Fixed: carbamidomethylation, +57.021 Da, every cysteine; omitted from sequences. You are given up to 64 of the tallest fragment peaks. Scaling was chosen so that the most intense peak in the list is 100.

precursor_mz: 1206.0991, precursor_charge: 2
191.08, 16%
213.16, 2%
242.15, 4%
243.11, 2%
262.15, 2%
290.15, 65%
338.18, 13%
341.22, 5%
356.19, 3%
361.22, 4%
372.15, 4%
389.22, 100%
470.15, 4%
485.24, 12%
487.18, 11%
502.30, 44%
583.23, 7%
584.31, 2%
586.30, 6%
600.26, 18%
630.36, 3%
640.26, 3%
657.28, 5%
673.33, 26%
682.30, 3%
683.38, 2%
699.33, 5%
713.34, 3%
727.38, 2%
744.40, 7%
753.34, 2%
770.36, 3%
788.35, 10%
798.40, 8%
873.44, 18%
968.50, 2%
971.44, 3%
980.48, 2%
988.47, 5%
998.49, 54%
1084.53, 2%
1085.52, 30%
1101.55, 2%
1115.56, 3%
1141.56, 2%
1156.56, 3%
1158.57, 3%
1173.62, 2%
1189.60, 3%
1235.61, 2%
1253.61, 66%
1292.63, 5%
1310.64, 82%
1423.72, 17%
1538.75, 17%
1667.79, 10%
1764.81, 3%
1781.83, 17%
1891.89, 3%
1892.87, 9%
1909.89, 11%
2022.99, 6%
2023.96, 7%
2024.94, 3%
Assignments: 338.18 y2; 485.24 y3; 586.30 y4; 673.33 y5; 788.35 y6; 998.49 y8; 1085.52 y9; 1156.56 y10; 1253.61 y11; 1310.64 y12; 1423.72 y13; 1538.75 y14; 1667.79 y15; 1781.83 y16; 1909.89 y17; 191.08 b1; 290.15 b2; 389.22 b3; 502.30 b4; 630.36 b5; 744.40 b6; 873.44 b7; 988.47 b8; 1101.55 b9; 1158.57 b10; 980.48 y8-H2O; 1235.61 y11-H2O; 1292.63 y12-H2O; 1764.81 y16-NH3; 1892.87 y17-NH3; 727.38 b6-NH3; 971.44 b8-NH3; 1084.53 b9-NH3; 1141.56 b10-NH3; 262.15 a2; 361.22 a3; 213.16 internal VI; 242.15 internal IQ; 243.11 internal QN; 341.22 internal VIQ; 356.19 internal IQN; 372.15 internal QNE; 487.18 internal QNED
Peptide call: [+43.0058]-FVVIQNEDLGPASPLDSTFYR - confident
PTMs: carbamylation on the N-terminus | Elemental formula: C109H163N27O35 | Precursor mass error: +1.3 ppm | Share of listed intensity explained: 88% | Bond coverage: 18 of 20 | Protein: Receptor tyrosine-protein kinase erbB-2 (ERBB2, P04626) | Location: 986-1006 | Species: Homo sapiens | Measured neutral mass: 2410.184 Da | Residues the ladder does not order: P14-L15, Y20-R21

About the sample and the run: The sample material stems from Homo sapiens. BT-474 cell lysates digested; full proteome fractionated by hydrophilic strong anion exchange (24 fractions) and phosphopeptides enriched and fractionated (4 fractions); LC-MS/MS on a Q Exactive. Experimental condition: strain: BT-474; material: cultured breast cancer cells; extract: full proteome, hydrophilic strong anion exchange fractionation; fraction: 17. Digest: trypsin. Fragmentation was carried out by HCD.